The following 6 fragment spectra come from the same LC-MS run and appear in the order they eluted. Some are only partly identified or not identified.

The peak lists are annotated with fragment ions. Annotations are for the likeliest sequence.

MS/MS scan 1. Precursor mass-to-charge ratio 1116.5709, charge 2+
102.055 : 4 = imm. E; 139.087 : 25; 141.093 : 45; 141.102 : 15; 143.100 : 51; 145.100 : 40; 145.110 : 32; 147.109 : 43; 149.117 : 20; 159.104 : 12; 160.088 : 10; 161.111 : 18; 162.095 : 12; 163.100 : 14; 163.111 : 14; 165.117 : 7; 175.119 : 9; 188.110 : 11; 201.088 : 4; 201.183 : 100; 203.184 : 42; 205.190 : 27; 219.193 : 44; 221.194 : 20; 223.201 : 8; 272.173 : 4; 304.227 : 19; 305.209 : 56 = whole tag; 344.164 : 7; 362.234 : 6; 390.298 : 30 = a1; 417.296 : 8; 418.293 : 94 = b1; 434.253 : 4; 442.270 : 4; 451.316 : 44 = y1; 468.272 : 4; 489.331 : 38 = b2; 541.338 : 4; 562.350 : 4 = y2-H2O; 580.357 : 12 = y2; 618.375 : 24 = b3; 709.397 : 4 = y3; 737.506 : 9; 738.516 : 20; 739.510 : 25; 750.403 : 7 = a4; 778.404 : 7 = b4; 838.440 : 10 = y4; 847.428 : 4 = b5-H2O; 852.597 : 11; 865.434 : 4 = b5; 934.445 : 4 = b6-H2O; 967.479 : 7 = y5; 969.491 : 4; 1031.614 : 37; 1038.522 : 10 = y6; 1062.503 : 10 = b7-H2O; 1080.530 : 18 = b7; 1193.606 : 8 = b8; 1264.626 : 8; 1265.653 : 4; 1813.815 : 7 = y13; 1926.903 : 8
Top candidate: (+304.21)-IAEC(+57.02)SSQLAEEEEK(+304.21) at M+1, confident, 99%
Species: Homo sapiens | Neutral mass: 2231.127 Da (M+1 peak) | Residues the ladder does not order: S6-Q7

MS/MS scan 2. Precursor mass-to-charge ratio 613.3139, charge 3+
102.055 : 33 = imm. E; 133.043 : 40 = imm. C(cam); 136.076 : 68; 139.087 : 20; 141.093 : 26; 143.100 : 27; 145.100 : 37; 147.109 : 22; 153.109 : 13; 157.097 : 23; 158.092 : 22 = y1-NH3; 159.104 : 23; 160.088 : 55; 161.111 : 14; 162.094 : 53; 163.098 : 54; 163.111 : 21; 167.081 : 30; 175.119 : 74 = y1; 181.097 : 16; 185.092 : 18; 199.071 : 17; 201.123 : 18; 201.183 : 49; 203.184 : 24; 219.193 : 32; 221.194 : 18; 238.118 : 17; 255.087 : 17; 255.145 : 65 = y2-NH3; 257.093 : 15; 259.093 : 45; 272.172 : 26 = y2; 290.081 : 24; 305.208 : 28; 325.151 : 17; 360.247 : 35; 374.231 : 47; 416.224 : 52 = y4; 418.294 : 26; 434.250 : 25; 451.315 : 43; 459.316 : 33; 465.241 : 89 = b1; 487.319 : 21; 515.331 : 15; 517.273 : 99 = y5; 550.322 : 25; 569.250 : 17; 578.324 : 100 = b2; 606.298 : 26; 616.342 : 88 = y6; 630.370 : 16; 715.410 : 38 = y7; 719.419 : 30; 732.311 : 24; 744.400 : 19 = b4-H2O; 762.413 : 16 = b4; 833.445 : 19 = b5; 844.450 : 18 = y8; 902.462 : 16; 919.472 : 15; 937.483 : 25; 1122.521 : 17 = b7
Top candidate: (+304.21)-C(+57.02)LPSAC(+57.02)EVVTGSPR at M+1, confident, 99%
Species: Homo sapiens | Neutral mass: 1836.920 Da (M+1 peak) | Residues the ladder does not order: P3-S4, G11-S12

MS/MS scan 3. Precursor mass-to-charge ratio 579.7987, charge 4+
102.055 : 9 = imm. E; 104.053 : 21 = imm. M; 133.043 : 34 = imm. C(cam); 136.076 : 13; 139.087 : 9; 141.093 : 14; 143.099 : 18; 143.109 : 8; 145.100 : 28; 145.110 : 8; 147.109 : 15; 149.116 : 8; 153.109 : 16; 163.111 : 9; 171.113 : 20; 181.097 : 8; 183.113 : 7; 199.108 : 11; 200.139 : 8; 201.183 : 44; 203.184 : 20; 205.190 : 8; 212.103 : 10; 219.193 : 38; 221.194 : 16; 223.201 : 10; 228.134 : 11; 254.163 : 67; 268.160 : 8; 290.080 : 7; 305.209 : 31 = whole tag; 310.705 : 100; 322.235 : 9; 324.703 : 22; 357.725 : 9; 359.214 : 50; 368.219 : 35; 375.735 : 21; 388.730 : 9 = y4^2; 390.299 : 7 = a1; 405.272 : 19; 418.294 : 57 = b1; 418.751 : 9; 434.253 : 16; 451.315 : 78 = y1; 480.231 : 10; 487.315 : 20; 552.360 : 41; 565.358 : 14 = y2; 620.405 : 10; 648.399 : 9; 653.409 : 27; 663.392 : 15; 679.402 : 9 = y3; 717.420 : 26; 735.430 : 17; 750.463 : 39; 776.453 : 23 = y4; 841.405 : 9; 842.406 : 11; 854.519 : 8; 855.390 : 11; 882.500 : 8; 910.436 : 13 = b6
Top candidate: (+304.21)-LC(+57.02)MGSGLNLC(+57.02)EPNNK(+304.21) at M+1, probable, 85%
Species: Homo sapiens | Neutral mass: 2315.166 Da (M+1 peak) | Residues the ladder does not order: C2-G6, L7-E11

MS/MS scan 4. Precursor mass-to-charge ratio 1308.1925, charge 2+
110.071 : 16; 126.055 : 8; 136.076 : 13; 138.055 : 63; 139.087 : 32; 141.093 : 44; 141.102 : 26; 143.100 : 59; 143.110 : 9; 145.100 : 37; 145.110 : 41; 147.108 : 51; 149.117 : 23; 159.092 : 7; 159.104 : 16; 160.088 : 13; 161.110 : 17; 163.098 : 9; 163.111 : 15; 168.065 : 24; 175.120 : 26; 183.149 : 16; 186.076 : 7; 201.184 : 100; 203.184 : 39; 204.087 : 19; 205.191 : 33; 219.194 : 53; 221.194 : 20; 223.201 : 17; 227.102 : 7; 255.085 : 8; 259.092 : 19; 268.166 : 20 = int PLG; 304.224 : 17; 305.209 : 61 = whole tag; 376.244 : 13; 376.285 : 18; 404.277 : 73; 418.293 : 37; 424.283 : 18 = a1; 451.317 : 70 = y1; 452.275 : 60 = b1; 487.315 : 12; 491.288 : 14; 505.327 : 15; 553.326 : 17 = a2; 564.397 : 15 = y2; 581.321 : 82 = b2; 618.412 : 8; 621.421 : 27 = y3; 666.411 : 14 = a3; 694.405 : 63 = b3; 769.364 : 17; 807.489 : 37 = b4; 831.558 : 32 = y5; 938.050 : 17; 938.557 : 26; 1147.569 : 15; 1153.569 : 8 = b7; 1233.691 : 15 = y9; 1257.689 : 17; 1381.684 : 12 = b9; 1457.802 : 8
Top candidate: (+304.21)-FELLGC(+57.02)ELN(+0.98)GC(+57.02)ANPLGLK(+304.21) at M+1, probable, 90%
Species: Homo sapiens | Neutral mass: 2614.370 Da (M+1 peak) | Residues the ladder does not order: G5-E7, L8-N9, G10-N13, P14-L15

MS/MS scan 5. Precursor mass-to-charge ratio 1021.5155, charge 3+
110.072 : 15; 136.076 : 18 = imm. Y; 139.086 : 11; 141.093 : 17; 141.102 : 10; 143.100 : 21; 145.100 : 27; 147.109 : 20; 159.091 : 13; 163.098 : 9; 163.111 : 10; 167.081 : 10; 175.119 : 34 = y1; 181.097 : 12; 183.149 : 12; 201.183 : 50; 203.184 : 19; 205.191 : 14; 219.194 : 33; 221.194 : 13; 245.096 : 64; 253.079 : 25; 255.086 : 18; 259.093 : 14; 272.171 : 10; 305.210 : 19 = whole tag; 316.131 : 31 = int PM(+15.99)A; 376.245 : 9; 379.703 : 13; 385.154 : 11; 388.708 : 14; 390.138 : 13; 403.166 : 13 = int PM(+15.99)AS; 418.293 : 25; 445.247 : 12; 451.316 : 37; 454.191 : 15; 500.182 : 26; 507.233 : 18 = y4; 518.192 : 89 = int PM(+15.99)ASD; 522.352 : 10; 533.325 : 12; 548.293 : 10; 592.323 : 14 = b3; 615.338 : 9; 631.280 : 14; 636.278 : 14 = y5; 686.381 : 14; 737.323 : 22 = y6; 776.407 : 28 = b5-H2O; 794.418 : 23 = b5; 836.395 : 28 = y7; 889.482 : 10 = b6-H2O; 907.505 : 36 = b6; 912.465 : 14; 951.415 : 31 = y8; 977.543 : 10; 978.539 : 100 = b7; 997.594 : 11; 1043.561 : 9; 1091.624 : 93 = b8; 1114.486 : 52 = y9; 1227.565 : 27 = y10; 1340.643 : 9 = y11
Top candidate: (+304.21)-GTETTLALPM(+15.99)ASDLLLYDVTENSMR at M+1, likely, 70% / (+304.21)-GTETTLALP(+15.99)MASDLLLYDVTENSMR at M+1, unlikely, 30%
Species: Homo sapiens | Neutral mass: 3061.525 Da (M+1 peak)

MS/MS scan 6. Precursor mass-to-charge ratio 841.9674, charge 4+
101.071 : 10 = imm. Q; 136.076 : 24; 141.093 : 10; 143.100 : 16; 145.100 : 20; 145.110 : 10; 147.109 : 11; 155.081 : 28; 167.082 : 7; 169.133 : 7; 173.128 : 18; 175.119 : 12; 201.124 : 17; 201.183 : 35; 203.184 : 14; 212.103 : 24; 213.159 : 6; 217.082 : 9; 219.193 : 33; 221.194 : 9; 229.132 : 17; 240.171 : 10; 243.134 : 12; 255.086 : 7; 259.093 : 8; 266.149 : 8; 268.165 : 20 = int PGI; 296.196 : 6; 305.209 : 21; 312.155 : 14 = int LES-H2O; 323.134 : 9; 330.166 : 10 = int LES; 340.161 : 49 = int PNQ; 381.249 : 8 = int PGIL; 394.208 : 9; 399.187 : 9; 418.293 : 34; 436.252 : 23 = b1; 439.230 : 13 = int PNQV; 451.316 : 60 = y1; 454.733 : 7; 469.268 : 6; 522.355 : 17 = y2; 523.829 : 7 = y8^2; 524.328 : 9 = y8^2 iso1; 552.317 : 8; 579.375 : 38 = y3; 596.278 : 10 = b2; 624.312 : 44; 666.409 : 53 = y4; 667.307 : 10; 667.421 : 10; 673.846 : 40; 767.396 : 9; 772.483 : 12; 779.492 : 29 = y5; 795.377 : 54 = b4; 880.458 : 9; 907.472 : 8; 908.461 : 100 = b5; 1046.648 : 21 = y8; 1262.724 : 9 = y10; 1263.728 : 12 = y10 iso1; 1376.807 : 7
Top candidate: (+304.21)-MC(+57.02)AQLPNQVLESISIIDTPGILSGAK(+304.21) at M+1, probable, 90%
Species: Homo sapiens | Neutral mass: 3363.840 Da (M+1 peak) | Residues the ladder does not order: A3-Q4, P6-I16, D17-T18, P19-I21

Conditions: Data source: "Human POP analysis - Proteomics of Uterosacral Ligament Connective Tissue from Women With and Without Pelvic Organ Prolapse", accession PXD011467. Organism: Homo sapiens. Experimental condition: material: uterosacral ligament connective tissue. Digestion protease: trypsin. MS used: Q Exactive.